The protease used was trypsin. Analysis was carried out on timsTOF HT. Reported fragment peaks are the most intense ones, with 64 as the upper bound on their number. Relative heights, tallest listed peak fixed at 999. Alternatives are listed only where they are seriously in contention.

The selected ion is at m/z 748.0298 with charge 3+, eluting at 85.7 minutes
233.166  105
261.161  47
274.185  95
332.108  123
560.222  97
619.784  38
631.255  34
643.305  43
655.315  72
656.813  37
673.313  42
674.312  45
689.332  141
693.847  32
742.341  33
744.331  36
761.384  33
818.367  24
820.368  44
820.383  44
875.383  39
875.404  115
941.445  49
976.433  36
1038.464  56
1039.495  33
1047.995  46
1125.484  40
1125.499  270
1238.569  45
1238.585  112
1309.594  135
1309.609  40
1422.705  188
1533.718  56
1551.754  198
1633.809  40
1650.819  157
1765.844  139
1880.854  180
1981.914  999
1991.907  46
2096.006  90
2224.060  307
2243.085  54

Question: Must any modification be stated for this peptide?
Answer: Negative.

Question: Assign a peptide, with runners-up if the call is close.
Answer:
* FLTDDVELALSYGEYHDVR | 99%

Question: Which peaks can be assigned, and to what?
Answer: 233.166 a2+, 261.161 b2+, 274.185 y2+, 332.108 internal TDD, 619.784 y10++, 655.315 y11++, 673.313 b6-H2O+, 689.332 y5+, 742.341 prec-NH3+++, 818.367 y6+, 820.368 b7+, 875.404 y7+, 1038.464 y8+, 1039.495 y18-NH3++, 1047.995 y18++, 1125.499 y9+, 1238.585 y10+, 1309.609 y11+, 1422.705 y12+, 1533.718 y13-H2O+, 1551.754 y13+, 1633.809 y14-NH3+, 1650.819 y14+, 1765.844 y15+, 1880.854 y16+, 1981.914 y17+

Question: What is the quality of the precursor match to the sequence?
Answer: Referenced to the computed m/z of 748.0269, the error is +3.8 ppm.

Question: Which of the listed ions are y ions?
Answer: y2, y5, y6, y7, y8, y9, y10, y11, y12, y13, y14, y15, y16, y17 and y18.

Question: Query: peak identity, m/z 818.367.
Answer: m/z 818.367, ion y6+, the last 6 residues (EYHDVR), charge 1+.

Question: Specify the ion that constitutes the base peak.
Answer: The peak at m/z 1981.914 comes from y17+, that is, the last 17 residues (TDDVELALSYGEYHDVR), charge 1+.